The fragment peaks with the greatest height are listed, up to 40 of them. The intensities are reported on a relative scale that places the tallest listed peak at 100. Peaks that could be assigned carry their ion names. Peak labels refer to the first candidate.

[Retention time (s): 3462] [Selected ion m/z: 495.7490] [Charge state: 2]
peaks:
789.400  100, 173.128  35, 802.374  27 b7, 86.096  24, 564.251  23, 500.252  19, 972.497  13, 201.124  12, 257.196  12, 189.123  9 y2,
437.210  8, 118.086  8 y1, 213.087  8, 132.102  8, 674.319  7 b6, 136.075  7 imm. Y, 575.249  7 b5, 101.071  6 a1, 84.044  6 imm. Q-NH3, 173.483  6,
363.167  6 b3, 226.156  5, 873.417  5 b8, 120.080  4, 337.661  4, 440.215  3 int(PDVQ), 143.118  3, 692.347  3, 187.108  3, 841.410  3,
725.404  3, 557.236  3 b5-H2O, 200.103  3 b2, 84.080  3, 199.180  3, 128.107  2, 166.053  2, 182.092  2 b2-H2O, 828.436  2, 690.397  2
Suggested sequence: QAYPDVQAV (prob. 99%)
Mods: none
Calculated mass: 989.4818 Da
Precursor error: +1.7 ppm
Intensity explained: 24%
Bonds covered: 6 of 8
Species: Homo sapiens

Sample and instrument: Biological source: Homo sapiens. Recorded for this sample: run type: fraction series; strain: SK-N-MC expressing HLA-A*02:01; material: cells; health: Ewing sarcoma; treatment: untreated; extract: HLA class I peptides (bb7.2 immunoprecipitation); fraction: 5. Sample preparation did not include digestion with a protease. Note that the instrument was Orbitrap Fusion.